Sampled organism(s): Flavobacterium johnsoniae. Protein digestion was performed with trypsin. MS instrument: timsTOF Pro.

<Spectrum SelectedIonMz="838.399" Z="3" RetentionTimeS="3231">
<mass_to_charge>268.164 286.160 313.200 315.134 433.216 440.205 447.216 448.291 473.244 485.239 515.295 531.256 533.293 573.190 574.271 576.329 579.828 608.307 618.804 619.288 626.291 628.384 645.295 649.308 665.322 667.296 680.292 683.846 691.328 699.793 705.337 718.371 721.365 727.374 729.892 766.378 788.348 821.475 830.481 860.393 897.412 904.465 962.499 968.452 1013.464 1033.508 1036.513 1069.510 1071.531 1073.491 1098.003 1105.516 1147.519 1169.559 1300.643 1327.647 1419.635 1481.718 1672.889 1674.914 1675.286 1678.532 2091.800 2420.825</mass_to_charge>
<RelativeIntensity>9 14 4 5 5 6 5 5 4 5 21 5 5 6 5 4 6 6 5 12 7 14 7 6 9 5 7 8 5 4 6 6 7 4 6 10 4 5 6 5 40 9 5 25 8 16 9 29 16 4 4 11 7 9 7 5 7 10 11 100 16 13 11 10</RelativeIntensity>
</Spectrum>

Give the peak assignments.
y4 at 447.22, y6 at 665.32, y7 at 766.38, y8 at 897.41, y9 at 968.45, y10 at 1069.51, y13²⁺ at 683.85, b2 at 286.16, b3 at 433.22, b5 at 619.29, b8 at 904.47, b9 at 1033.51, b10 at 1147.52, y8-H2O²⁺ at 440.21, y21-H2O²⁺ at 1105.52, b12-H2O at 1327.65

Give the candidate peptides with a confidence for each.
#1 VWFADTALENPTVTAMTFANGEK, probability 90%

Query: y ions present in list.
y4, y6, y7, y8, y9, y10 and y13.